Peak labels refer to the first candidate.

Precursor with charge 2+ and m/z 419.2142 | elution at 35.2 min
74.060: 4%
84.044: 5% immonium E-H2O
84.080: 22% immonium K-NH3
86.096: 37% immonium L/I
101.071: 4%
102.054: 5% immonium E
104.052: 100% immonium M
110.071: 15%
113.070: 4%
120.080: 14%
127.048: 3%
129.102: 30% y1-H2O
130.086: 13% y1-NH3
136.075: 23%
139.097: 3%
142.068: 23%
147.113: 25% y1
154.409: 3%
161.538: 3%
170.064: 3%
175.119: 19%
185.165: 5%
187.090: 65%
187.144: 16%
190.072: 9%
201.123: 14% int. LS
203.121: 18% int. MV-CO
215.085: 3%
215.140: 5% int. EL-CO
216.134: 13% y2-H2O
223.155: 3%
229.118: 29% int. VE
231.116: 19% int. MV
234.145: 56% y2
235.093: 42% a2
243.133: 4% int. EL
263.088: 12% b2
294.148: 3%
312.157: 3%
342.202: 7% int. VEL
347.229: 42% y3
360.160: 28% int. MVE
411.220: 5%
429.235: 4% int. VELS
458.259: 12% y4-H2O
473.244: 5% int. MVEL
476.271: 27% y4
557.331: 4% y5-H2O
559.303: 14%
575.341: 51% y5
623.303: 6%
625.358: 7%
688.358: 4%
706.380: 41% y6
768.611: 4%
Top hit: MMVELSK
Certainty: confident, 99%
Elemental formula: C35H64N8O11S2
Calculated mass: 836.4136 Da
Error: +0.3 ppm
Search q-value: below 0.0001
Protein match: T-complex protein 1 subunit delta (TGME49_272910, A0A125YUI8)
Residues the ladder does not order: none

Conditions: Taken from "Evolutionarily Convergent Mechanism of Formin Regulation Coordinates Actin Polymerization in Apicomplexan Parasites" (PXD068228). Species sampled: Toxoplasma gondii ME49. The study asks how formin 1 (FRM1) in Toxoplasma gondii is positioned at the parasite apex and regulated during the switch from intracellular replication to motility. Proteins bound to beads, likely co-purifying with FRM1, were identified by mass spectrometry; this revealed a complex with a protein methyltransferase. The digest was prepared with trypsin. Instrument of acquisition: Orbitrap Eclipse.